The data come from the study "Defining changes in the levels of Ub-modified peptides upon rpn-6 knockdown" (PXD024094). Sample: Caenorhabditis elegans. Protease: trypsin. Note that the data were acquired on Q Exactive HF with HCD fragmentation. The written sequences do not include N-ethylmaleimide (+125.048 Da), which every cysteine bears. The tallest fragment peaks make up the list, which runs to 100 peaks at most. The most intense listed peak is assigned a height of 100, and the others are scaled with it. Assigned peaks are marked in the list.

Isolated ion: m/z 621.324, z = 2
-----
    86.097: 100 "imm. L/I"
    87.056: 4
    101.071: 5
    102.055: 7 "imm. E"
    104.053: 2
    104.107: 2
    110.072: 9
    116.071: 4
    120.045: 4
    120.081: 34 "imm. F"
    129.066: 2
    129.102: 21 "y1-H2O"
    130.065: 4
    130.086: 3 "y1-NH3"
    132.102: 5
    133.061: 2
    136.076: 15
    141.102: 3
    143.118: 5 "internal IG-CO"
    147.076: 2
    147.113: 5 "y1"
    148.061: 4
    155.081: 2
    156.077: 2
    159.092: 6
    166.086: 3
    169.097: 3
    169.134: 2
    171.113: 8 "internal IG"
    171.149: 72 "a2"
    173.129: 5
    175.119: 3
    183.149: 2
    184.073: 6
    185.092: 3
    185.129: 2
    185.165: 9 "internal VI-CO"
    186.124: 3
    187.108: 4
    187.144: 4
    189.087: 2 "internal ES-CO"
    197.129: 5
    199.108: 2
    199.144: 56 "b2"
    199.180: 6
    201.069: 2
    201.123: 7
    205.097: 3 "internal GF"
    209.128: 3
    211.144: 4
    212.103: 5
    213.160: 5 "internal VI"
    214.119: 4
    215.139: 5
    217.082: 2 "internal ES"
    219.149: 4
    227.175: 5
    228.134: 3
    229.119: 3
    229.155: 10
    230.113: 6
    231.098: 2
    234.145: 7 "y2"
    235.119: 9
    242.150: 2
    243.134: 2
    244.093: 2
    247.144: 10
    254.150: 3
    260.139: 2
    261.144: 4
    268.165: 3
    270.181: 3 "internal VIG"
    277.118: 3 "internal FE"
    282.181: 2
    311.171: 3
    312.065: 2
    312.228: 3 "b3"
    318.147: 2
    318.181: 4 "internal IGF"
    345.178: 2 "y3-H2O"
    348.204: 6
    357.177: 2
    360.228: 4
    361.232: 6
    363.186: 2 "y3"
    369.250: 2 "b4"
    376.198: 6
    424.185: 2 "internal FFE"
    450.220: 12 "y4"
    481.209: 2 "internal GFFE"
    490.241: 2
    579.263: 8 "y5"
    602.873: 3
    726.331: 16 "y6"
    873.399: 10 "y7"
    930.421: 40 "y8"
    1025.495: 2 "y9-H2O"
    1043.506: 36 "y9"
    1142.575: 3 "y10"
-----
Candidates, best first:
* VVIGFFESESK [secure]
Modifications: none
Elemental formula: C58H88N12O18
Monoisotopic mass: 1240.6340 Da
Matched intensity: 64%
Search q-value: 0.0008
Protein match: Protein disulfide-isomerase (pdi-3, G5ED07)
Specificity: one end was not made by the enzyme
Order not fixed by the main ion series: none